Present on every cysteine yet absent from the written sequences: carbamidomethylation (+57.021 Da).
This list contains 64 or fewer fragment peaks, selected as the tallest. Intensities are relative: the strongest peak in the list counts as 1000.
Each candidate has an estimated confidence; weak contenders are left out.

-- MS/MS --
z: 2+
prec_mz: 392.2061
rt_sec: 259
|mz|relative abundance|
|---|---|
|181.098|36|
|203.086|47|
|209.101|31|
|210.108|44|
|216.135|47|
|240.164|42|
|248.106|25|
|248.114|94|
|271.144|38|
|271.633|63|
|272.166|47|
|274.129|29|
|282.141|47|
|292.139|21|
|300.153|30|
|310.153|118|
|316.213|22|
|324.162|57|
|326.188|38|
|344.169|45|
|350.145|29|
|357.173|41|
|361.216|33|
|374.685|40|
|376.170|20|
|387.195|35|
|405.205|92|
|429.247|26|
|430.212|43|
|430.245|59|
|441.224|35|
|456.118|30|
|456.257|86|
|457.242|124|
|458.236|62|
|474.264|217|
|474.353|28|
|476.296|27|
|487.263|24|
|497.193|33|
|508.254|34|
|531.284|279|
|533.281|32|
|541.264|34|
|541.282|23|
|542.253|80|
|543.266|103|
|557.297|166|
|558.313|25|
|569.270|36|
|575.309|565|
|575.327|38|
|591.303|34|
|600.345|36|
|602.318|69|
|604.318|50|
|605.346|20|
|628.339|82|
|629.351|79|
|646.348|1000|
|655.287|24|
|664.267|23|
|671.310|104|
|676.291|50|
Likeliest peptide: HATPTTR, probability 95%
Modifications: none
Molecular formula: C32H54N12O11
Calculated mass: 782.4035 Da
Mass error: -7.5 ppm
Intensity explained: 51%
Bonds covered: 4 of 6
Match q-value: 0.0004
Source protein: Prominin-1 (PROM1, O43490)
Protein positions: 466-472
Species: Homo sapiens
Precursor neutral mass: 782.398 Da
Order not fixed by the main ion series: P4-T5, T6-R7
Peak assignments: 209.10 -> b2, 282.14 -> int(TPT-H2O), 292.14 -> b3-H2O, 300.15 -> int(TPT), 310.15 -> b3, 456.26 -> y4-H2O, 457.24 -> y4-NH3, 474.26 -> y4, 508.25 -> b5, 557.30 -> y5-H2O, 575.31 -> y5, 628.34 -> y6-H2O, 646.35 -> y6

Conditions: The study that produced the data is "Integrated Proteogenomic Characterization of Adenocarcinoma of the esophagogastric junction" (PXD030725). In terms of species, the sample is from Homo sapiens. Proteins were proteolysed with trypsin. MS/MS acquired on autoflex.